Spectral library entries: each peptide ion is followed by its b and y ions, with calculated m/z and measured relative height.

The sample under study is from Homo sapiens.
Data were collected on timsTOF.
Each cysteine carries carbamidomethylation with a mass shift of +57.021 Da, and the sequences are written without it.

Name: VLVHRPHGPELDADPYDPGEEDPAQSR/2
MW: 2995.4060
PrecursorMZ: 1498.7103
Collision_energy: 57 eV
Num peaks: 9
558.30 100 y5
673.33 14 y6
839.50 23 b7
1085.49 6 y10
1122.62 29 b10
1350.73 28 b12
1421.76 30 b13
1460.63 6 y13
1536.79 6 b14

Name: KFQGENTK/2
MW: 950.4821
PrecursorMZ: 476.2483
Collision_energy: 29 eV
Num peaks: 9
248.16 68 y2
276.17 98 b2
362.20 75 y3
404.23 49 b3
548.27 95 y5
590.29 91 b5
676.33 60 y6
805.38 100 b7
823.39 62 y7

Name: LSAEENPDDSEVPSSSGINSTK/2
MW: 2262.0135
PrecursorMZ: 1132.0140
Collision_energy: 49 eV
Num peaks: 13
449.24 46 y4
530.25 53 b5
562.32 65 y5
619.34 65 y6
644.29 100 b6
706.37 54 y7
741.34 45 b7
856.37 39 b8
880.44 29 y9
971.40 8 b9
977.49 42 y10
1076.56 83 y11
1286.54 47 b12

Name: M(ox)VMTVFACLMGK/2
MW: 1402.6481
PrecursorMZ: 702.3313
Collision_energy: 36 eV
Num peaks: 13
247.11 80 b2
378.15 65 b3
448.26 58 y4
479.20 71 b4
578.27 46 b5
608.29 42 y5
679.33 100 y6
796.37 66 b7
826.40 96 y7
925.46 46 y8
1026.51 71 y9
1157.55 70 y10
1200.53 40 b10

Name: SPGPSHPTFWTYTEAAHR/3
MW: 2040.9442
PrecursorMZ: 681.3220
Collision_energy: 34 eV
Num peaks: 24
242.11 32 b3
312.18 39 y2
381.18 85 b8 2+
383.21 5 y3
454.25 54 y4
454.72 47 b9 2+
474.73 7 y8 2+
547.76 47 b10 2+
563.26 19 b6
583.29 25 y5
598.28 57 b11 2+
684.34 100 y6
730.34 30 b13 2+
761.36 37 b8
808.88 30 y13 2+
830.38 5 b15 2+
847.41 52 y7
900.93 46 y15 2+
908.43 38 b9
929.44 56 y16 2+
948.45 48 y8
1094.51 53 b10
1134.53 31 y9
1195.55 5 b11

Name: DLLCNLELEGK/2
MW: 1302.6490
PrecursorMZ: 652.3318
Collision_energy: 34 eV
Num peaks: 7
446.26 59 y4
502.23 67 b4
575.30 33 y5
688.39 72 y6
802.43 57 y7
962.46 100 y8
1075.55 59 y9

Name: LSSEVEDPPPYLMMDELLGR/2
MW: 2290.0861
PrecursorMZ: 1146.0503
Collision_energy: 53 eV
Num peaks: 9
417.20 54 b4
516.27 74 b5
587.35 97 y5
645.31 94 b6
760.34 91 b7
857.39 100 b8
954.44 67 b9
1077.54 39 y9
1531.76 30 y13

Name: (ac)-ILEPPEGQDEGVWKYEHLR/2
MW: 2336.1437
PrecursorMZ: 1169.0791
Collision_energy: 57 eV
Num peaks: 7
425.26 43 y3
554.30 64 y4
717.37 39 y5
906.46 27 b8
1021.48 43 b9
1031.54 100 y7
1187.63 43 y9

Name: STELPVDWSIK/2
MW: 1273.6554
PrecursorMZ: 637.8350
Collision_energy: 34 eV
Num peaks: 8
318.13 100 b3
528.27 58 b5
533.31 55 y4
648.34 74 y5
747.40 72 y6
844.46 99 y7
957.54 59 y8
1086.58 32 y9

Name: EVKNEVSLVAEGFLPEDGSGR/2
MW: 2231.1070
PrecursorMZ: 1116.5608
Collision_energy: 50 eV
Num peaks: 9
376.19 12 y4
600.30 61 b5
717.32 100 y7
830.40 57 y8
899.48 49 b8
998.55 49 b9
1034.49 69 y10
1163.53 46 y11
1234.57 81 y12

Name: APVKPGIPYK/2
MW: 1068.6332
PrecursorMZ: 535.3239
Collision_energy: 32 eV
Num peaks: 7
268.17 100 b3
396.26 89 b4
407.23 72 y3
663.42 64 b7
674.39 59 y6
802.48 92 y7
901.55 80 y8

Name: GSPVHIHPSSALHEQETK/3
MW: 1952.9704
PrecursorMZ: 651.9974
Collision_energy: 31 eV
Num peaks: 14
505.26 65 y4
591.32 8 b6
592.31 16 b12 2+
613.80 77 y11 2+
634.30 76 y5
682.33 73 y12 2+
728.38 8 b7
738.88 60 y13 2+
807.41 44 y14 2+
853.92 59 b16 2+
856.94 100 y15 2+
905.47 57 y16 2+
1042.52 23 y9
1226.60 34 y11

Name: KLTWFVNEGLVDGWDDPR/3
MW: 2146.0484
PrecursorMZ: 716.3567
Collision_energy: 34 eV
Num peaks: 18
272.17 96 y2
387.20 23 y3
388.23 44 b6 2+
502.23 32 y4
529.31 26 b4
676.38 8 b5
688.30 15 y5
745.33 100 y6
775.45 92 b6
823.42 35 b14 2+
860.35 47 y7
889.49 14 b7
959.42 34 y8
1018.54 19 b8
1072.51 10 y9
1075.56 41 b9
1188.64 4 b10
1287.71 12 b11